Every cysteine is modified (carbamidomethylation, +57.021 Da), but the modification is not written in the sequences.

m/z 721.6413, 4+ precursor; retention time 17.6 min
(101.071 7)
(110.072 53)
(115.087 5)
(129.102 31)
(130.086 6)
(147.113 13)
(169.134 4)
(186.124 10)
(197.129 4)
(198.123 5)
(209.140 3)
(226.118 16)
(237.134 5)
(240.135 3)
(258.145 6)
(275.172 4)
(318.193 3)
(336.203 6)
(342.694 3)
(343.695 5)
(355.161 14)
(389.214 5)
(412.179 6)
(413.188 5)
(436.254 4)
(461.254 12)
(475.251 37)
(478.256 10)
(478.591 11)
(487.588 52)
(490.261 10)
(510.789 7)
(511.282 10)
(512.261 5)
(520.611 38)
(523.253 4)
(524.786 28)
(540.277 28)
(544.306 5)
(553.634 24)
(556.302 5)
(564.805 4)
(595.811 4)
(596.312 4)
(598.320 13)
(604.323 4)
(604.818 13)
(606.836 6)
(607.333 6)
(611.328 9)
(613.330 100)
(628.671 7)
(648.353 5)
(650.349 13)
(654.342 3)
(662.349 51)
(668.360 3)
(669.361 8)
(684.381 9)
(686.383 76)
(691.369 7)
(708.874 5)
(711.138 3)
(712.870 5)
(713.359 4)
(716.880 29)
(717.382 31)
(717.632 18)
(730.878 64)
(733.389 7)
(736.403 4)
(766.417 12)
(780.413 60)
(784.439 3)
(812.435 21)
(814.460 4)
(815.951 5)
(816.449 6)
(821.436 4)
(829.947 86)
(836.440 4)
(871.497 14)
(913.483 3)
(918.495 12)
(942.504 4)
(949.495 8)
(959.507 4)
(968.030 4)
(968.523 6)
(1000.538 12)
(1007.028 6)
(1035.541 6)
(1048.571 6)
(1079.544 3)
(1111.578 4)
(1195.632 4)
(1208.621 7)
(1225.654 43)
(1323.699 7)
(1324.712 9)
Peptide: RATVQGAQHVFQHVVPQEGKPVTNQK, probability 99%
Modifications: none; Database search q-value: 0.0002; Taxon: Mus musculus; Measured neutral mass: 2882.536 Da; Residues whose order the peaks leave open: R1-A7, P21-V22
Peak labels: imm(Q) at 101.071, imm(H) at 110.072, y1-H2O at 129.102, y1-NH3 at 130.086, y1 at 147.113, int(VP-CO) at 169.134, int(GK) at 186.124, int(VP) at 197.129, int(PQ-CO) at 198.123, int(HV-CO) at 209.140, int(PQ) at 226.118, int(HV) at 237.134, y2-NH3 at 258.145, y2 at 275.172, int(HVV) at 336.203, b7²⁺ at 342.694, y6²⁺ at 343.695, int(PQE) at 355.161, y3 at 389.214, y8²⁺ at 436.254, b9²⁺ at 475.251, b13³⁺ at 487.588, y4 at 490.261, int(QHVF) at 512.261, b14³⁺ at 520.611, b10²⁺ at 524.786, int(PQEGK) at 540.277, b15³⁺ at 553.634, y10²⁺ at 564.805, b6-NH3 at 596.312, b11²⁺ at 598.320, y11-H2O²⁺ at 604.323, y11-NH3²⁺ at 604.818, b17³⁺ at 628.671, b12²⁺ at 662.349, y6-NH3 at 669.361, b7 at 684.381, y6 at 686.383, y18³⁺ at 691.369, prec-NH3⁴⁺ at 717.382, prec-NH3⁴⁺+i at 717.632, b13²⁺ at 730.878, b20³⁺ at 733.389, b14²⁺ at 780.413, a8 at 784.439, b8 at 812.435, b15-NH3²⁺ at 821.436, b15²⁺ at 829.947, y15-NH3²⁺ at 836.440, y8 at 871.497, y16²⁺ at 918.495, b17²⁺ at 942.504, b9 at 949.495, y17-NH3²⁺ at 959.507, y17²⁺ at 968.030, y17²⁺+i at 968.523, y9 at 1000.538, b18²⁺ at 1007.028, b19²⁺ at 1035.541, b10 at 1048.571, y10-NH3 at 1111.578, b11 at 1195.632, y11-NH3 at 1208.621, y11 at 1225.654, b12 at 1323.699, y12 at 1324.712

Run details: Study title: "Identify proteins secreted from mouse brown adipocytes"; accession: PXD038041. The material is from Mus musculus. Sample conditions: strain: immortalized brown preadipocytes; material: conditioned medium of differentiated brown adipocytes; medium: serum-free medium, 24 h; extract: 3-kDa concentrated secreted proteins, in-gel tryptic digest. Enzyme: trypsin. The mass spectrometer used for acquisition was Q Exactive.